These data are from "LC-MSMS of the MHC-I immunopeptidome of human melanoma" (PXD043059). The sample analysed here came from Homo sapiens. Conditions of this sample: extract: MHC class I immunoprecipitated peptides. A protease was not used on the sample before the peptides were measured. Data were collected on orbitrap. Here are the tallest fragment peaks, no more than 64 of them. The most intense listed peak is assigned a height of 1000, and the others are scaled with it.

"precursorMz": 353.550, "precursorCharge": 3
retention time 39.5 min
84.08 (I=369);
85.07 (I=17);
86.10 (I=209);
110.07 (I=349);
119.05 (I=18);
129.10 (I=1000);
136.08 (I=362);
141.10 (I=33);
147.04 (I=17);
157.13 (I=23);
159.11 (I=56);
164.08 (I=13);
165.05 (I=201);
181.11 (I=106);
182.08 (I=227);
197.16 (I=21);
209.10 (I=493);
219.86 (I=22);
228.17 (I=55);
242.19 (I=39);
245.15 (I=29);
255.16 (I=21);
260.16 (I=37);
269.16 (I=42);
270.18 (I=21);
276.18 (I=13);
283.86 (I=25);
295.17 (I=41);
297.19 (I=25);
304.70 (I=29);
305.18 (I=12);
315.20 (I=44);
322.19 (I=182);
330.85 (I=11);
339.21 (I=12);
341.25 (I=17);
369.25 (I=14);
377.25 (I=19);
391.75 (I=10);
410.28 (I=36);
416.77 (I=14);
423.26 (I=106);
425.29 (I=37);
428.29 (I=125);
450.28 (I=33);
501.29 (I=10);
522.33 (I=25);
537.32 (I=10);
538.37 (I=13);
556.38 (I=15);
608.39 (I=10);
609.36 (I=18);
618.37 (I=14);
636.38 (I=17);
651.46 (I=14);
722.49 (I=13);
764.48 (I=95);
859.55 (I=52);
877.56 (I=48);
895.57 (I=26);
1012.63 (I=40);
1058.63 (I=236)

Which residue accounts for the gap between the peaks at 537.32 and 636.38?
Taking the difference yields 99.06, in agreement with valine (V), residue mass 99.07.

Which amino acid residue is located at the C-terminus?
Tyrosine (Y).

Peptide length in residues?
A total of 9 residues.

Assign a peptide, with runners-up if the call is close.
HAIKSVKIY
Posterior probability: 99%
Other possibilities: none found

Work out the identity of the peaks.
b2 at 209.10; Imm-K-17 at 84.08; Imm-Y at 136.08; Imm-H at 110.07; precursor at 1058.63; y1 at 182.08; Imm-L/I at 86.10; b3 at 322.19; int. IKSV at 428.29; y3 at 423.26; a2 at 181.11; b7 at 764.48; int. VK at 228.17; b8-18 at 859.55; b8 at 877.56; int. KSV at 315.20; b5^2 at 269.16; y2 at 295.17; int. IK at 242.19; b5-18^2 at 260.16; b4 at 450.28; int. KSV-18 at 297.19; y4 at 522.33; y5 at 609.36; int. VKI at 341.25; b6 at 636.38; b6-18 at 618.37; y7-18^2 at 416.77; y5^2 at 305.18; b5 at 537.32; a6 at 608.39

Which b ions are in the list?
b2, b3, b4, b5, b6, b7 and b8.

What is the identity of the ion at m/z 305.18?
m/z: 305.18 | Ion: y5^2 | Description: the last 5 residues (SVKIY), charge 2+

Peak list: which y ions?
y1, y2, y3, y4 and y5.

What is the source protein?
Coatomer subunit beta (COPB1, P53618), residues 447 to 455.